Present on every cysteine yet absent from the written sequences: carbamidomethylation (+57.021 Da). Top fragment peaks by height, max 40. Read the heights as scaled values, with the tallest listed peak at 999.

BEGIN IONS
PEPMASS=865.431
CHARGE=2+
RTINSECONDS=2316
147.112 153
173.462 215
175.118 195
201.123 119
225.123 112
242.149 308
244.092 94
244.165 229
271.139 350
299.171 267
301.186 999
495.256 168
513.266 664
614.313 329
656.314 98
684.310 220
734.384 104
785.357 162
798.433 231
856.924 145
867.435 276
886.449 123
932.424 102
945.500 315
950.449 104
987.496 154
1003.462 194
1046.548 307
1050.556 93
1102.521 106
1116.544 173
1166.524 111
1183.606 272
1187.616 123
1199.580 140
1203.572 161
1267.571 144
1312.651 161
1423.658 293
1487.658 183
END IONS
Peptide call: AAQFEHTFAITPDGPK, 99%
PTMs: none; Formula: C79H116N20O24; Theoretical neutral mass: 1728.8471 Da; Intensity explained: 62%
Annotation: 147.11 y(1), 244.17 y(2), 271.14 b(3), 301.19 y(3), 495.26 y(5)-H2O, 513.27 y(5), 614.31 y(6), 656.31 a(6), 684.31 b(6), 785.36 b(7), 798.43 y(8), 856.92 precursor-NH3 2+, 932.42 b(8), 945.50 y(9), 1003.46 b(9), 1046.55 y(10), 1116.54 b(10), 1183.61 y(11), 1199.58 b(11)-H2O, 1312.65 y(12)

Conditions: Enzymatic digestion was performed using trypsin. Note that the data were acquired on Orbitrap Fusion with HCD fragmentation.